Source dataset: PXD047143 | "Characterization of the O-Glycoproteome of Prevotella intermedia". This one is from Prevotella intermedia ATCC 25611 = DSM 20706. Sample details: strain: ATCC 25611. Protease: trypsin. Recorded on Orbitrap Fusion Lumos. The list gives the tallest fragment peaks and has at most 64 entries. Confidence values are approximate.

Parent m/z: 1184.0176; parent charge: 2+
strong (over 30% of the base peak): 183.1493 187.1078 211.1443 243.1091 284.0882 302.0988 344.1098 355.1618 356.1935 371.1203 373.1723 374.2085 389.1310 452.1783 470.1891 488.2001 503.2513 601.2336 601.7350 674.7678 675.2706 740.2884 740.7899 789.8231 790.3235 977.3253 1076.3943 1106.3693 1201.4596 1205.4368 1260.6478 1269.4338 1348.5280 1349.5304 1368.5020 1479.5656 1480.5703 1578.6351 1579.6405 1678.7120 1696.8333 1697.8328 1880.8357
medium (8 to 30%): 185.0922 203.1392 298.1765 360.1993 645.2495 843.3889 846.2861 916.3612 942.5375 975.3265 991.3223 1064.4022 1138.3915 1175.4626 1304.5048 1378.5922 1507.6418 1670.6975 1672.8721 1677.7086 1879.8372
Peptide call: EGDVSPLYEC[Carbamidomethyl]GDNDHFMVVAL
Assignment confidence: 0.55
Alternatives: EGDSVPLYEC[Carbamidomethyl]GDNDHFMVVAL, probability 0.05; other, probability 0.40
The peaks leave doubt about the order of one residue pair.
Observed mass: 2366.021 Da
Labelled peaks, taking the likeliest candidate: y_2 (203.1392); b_3-H2O (284.0882); b_3 (302.0988); b_5-H2O (470.1891); b_5 (488.2001); b_8-H2O (843.3889); b_12-H2O (1304.5048); y_16 (1879.8372); y_16 13C (1880.8357)